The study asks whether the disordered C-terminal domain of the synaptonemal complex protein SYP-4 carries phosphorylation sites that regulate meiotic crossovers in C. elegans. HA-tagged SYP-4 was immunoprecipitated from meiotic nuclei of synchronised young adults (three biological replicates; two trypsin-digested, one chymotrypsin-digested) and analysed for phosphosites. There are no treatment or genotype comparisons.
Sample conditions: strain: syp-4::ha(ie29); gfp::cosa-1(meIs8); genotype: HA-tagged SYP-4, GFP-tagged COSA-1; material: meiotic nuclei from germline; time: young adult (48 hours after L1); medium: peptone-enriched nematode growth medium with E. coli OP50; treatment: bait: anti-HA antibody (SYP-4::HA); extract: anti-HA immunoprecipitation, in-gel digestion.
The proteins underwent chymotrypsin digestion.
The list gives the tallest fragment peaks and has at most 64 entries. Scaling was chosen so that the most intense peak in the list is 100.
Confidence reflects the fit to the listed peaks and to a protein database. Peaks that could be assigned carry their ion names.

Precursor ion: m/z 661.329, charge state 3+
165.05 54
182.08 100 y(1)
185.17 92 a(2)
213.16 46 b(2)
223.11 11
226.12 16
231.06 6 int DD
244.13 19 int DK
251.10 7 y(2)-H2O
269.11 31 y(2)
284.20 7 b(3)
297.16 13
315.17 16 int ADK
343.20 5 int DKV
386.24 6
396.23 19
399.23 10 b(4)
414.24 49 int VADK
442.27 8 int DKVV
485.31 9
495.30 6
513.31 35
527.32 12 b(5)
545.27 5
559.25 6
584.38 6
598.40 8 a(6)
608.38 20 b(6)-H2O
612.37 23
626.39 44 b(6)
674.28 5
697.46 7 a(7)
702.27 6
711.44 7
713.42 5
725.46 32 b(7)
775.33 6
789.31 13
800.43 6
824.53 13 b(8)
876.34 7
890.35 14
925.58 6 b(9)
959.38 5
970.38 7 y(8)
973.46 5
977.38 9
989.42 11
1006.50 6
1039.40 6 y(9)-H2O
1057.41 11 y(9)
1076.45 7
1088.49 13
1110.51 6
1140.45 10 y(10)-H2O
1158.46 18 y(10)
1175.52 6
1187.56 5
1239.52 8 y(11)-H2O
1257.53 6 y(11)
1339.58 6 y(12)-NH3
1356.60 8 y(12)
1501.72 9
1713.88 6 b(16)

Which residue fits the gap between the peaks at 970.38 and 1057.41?
The two peaks differ by 87.03; this matches serine (S), residue mass 87.03.

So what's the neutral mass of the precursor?
Applying (m/z − 1.00728) × 3 yields 1980.965 Da.

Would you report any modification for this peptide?
No, nothing to report.

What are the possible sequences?
LVADKVVVTSKNNDDDSY, probability 99%

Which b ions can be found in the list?
b2, b3, b4, b5, b6, b7, b8, b9 and b16.

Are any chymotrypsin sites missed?
Missed sites: 1, after L1.

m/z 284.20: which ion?
m/z 284.20 is labelled b(3), which refers to the first 3 residues (LVA), charge 1+.

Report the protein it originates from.
Heat shock protein 90 (hsp-90, Q18688), residues 131 to 148.